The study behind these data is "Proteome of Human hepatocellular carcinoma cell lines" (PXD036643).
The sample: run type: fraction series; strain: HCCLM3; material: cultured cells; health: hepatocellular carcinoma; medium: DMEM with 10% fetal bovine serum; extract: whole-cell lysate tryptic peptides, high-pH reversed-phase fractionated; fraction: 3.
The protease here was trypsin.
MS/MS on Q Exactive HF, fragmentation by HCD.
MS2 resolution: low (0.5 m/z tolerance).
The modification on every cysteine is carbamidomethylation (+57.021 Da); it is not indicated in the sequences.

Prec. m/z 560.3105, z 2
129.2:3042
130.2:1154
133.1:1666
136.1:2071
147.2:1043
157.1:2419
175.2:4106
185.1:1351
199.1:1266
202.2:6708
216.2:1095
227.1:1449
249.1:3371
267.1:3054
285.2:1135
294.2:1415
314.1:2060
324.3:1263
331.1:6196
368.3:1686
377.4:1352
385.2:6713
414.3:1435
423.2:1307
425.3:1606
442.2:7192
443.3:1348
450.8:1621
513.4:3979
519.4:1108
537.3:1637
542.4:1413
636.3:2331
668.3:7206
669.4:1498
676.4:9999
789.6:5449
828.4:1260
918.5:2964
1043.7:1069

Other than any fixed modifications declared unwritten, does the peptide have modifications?
None to report.

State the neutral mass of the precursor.
Take the m/z, subtract 1.00728, multiply what remains by 2, and you get 1118.606 Da.

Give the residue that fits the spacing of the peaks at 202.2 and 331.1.
The interval measures 128.9 and matches glutamate (E), residue mass 129.0.

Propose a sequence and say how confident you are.
  SNELYKPLR (near certain)

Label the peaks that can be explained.
676.4 = y5 | 385.2 = y3 | 202.2 = b2 | 331.1 = b3 | 789.6 = y6 | 175.2 = y1 | 513.4 = y4 | 918.5 = y7 | 157.1 = y1-H2O | 136.1 = Y immonium | 314.1 = b3-NH3 | 368.3 = y3-NH3 or b6(2+) | 450.8 = y7-H2O(2+) | 185.1 = b2-NH3

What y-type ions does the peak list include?
y1, y3, y4, y5, y6 and y7.